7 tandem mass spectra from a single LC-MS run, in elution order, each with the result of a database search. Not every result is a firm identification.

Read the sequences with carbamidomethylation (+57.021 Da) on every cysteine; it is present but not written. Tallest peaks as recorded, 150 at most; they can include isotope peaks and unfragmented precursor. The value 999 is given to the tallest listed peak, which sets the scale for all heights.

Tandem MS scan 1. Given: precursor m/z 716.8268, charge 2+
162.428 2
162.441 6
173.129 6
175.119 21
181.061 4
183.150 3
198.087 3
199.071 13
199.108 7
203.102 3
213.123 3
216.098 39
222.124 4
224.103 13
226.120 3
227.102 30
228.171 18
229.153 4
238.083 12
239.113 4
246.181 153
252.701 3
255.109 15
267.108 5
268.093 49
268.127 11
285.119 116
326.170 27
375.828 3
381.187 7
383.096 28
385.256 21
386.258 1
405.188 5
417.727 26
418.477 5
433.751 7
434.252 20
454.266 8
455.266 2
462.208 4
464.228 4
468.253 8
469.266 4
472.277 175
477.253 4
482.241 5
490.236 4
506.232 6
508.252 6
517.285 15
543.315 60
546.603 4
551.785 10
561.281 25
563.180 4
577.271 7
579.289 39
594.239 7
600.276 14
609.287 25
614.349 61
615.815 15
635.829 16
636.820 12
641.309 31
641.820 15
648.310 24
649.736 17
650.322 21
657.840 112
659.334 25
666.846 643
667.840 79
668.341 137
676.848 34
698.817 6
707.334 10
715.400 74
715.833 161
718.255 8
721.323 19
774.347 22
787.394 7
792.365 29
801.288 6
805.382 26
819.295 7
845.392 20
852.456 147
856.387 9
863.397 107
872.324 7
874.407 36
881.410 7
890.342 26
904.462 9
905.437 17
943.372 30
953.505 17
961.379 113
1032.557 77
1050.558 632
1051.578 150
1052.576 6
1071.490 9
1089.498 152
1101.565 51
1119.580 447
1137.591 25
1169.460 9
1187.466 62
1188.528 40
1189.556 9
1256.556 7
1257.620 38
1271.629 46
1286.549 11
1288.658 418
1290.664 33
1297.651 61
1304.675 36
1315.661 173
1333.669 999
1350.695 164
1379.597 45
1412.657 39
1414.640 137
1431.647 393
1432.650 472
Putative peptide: SQS(ph)PTHTAAPEVK
Match confidence: 0.95
Interpreted peaks: 198.087 (b2-H2O), 199.071 (b2-NH3), 216.098 (b2), 228.171 (y2-H2O), 229.153 (y2-NH3), 246.181 (y2), 285.119 (b3-H3PO4), 326.170 (int(PEV)), 381.187 (int(HTAA)), 383.096 (b3), 417.727 (y8-H2O 2+), 454.266 (y4-H2O), 455.266 (y4-H2O iso1), 468.253 (y9-H2O 2+), 472.277 (y4), 477.253 (y9 2+), 508.252 (int(PTHTA)), 543.315 (y5), 563.180 (b5-H2O), 579.289 (int(PTHTAA)), 594.239 (b11 2+), 600.276 (y11-H2O 2+), 609.287 (y11 2+), 614.349 (y6), 667.840 (parent-H3PO4 2+), 721.323 (b7-H3PO4), 792.365 (b8-H3PO4), 801.288 (b7-H2O), 819.295 (b7), 852.456 (y8), 863.397 (b9-H3PO4), 872.324 (b8-H2O), 890.342 (b8), 943.372 (b9-H2O), 953.505 (y9), 961.379 (b9), 1032.557 (y10-H2O), 1050.558 (y10), 1089.498 (b11-H3PO4), 1119.580 (y11-H3PO4), 1169.460 (b11-H2O), 1187.466 (b11), 1286.549 (b12), 1432.650 (parent)

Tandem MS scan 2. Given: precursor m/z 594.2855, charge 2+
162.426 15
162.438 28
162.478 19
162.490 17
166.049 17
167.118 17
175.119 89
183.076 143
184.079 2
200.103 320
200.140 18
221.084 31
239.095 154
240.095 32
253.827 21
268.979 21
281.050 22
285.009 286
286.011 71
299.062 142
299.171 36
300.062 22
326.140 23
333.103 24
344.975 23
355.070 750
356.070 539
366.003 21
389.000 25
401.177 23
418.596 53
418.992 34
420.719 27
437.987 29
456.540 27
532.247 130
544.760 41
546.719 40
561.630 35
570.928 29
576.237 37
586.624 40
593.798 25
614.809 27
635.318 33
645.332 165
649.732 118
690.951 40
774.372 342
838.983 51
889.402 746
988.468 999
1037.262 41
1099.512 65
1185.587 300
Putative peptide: AQVDELNNER
Match confidence: 0.99
Interpreted peaks: 175.119 (y1), 183.076 (b2-NH3), 184.079 (b2-NH3 iso1), 200.103 (b2), 299.171 (b3), 401.177 (y3-NH3), 532.247 (y4), 645.332 (y5), 774.372 (y6), 889.402 (y7), 988.468 (y8), 1099.512 (y9-NH3)

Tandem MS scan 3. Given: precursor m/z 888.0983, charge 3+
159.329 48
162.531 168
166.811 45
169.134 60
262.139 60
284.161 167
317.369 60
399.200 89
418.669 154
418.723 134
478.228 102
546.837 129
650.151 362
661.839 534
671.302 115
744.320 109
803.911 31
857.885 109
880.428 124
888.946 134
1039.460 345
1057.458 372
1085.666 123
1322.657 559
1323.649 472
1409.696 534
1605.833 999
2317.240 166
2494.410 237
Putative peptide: EEKPEEESVPVSPSQQEQLIHDK
Match confidence: 0.60
Interpreted peaks: 262.139 (y2), 284.161 (int(SVP)), 399.200 (y3), 661.839 (y11 2+), 1039.460 (b9-H2O), 1057.458 (b9), 1322.657 (y11), 1323.649 (y11 iso1), 1409.696 (y12), 1605.833 (y14)

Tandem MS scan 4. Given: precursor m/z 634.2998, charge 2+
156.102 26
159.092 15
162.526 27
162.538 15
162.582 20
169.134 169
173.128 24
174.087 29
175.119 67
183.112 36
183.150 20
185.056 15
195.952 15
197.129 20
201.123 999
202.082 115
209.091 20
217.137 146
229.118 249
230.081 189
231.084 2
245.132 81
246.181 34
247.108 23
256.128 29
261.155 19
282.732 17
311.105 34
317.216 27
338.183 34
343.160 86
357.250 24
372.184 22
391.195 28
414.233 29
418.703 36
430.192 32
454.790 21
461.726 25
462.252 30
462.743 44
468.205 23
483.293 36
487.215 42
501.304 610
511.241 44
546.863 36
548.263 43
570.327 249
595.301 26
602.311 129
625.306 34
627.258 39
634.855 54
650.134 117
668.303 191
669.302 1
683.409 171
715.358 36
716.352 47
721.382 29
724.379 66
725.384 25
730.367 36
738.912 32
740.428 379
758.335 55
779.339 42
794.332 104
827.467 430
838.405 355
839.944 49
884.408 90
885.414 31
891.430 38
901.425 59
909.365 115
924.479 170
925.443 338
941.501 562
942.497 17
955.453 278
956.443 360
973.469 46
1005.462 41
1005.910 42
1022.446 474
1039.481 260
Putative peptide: DINSGIS(ph)PSAVK
Match confidence: 0.99
Interpreted peaks: 174.087 (int(NS-CO)), 201.123 (a2), 202.082 (int(NS)), 229.118 (b2), 246.181 (y2), 256.128 (int(PSA)), 317.216 (y3), 343.160 (b3), 391.195 (y7 2+), 414.233 (y9-H3PO4 2+), 430.192 (b4), 483.293 (y5-H2O), 487.215 (b5), 501.304 (y5), 511.241 (y10-H2O 2+), 570.327 (y6-H3PO4), 668.303 (y6), 669.302 (y6 iso1), 683.409 (y7-H3PO4), 740.428 (y8-H3PO4), 827.467 (y9-H3PO4), 838.405 (y8), 925.443 (y9), 941.501 (y10-H3PO4), 942.497 (y10-H3PO4 iso1), 1022.446 (y10-NH3), 1039.481 (y10)

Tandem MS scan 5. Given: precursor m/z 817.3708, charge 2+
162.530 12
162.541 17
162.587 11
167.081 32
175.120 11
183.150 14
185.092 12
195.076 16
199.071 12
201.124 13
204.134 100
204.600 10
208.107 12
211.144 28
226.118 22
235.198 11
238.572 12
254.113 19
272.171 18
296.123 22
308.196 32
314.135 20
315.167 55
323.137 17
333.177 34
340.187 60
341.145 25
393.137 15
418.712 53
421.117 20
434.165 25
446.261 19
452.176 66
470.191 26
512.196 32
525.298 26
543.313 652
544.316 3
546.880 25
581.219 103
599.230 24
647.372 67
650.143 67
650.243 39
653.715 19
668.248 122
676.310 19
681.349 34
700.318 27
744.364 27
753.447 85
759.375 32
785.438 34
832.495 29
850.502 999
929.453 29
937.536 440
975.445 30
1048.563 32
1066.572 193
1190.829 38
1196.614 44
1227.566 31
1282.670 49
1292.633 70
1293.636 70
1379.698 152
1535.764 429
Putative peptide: SS(ph)PSEESPPLPLEGK
Match confidence: 0.60
Other candidates: S(ph)SPSEESPPLPLEGK - 0.40
The doubt is over which residue is modified.
Interpreted peaks under the best match: 167.081 (int(PS-H2O)), 183.150 (int(PL-CO)), 185.092 (int(PS)), 204.134 (y2), 211.144 (int(PL)), 254.113 (b3-H3PO4), 296.123 (int(PSE-H2O)), 308.196 (int(PPL)), 314.135 (int(PSE)), 315.167 (y3-H2O), 333.177 (y3), 340.187 (int(PLE)), 341.145 (b4-H3PO4), 446.261 (y4), 470.191 (b5-H3PO4), 525.298 (y5-H2O), 543.313 (y5), 544.316 (y5 iso1), 599.230 (b6-H3PO4), 647.372 (int(PPLPLE)), 681.349 (y13-H2O 2+), 753.447 (y7), 832.495 (y8-H2O), 850.502 (y8), 937.536 (y9), 1048.563 (y10-H2O), 1066.572 (y10), 1379.698 (y13)

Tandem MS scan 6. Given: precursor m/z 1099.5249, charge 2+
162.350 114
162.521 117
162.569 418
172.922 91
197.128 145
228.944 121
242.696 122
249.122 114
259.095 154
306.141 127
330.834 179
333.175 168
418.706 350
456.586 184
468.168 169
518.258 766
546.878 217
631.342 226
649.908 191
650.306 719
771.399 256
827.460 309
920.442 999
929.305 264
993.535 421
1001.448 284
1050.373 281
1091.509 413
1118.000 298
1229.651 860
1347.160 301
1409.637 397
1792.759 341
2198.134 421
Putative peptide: SAFTPATLSGSSPS(ph)PVLGQGEK
Match confidence: 0.90
Interpreted peaks: 306.141 (b3), 333.175 (y3), 518.258 (y5), 631.342 (y6), 771.399 (b8-H2O), 827.460 (y8), 993.535 (y10-H3PO4), 1091.509 (y10), 1409.637 (y14)

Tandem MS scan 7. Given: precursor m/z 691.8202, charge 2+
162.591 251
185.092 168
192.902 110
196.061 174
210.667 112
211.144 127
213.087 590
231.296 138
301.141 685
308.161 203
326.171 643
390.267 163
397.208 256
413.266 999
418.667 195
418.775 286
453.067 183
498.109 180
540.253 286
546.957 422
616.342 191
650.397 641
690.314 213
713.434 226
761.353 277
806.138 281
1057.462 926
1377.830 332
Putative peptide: DPLADLSMKDFM
Match confidence: 0.90
Interpreted peaks: 185.092 (a2), 213.087 (b2), 308.161 (b3-H2O), 326.171 (b3), 397.208 (b4), 540.253 (y4), 1057.462 (y9)

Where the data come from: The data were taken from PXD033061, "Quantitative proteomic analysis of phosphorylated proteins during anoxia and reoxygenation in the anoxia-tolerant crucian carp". Taxon: Carassius carassius. The study asks how protein phosphorylation in the brain and liver of the anoxia-tolerant crucian carp changes during anoxia and reoxygenation. Fish were kept 5 days in normoxia, 5 days in anoxia, or 5 days in anoxia followed by 1 day of reoxygenation, and phosphopeptides were quantified label-free. This deposit holds only brain runs. Sample details: material: brain; extract: phosphopeptides (TiO2 enrichment). For digestion, trypsin was used. The mass spectrometer used for acquisition was Q Exactive.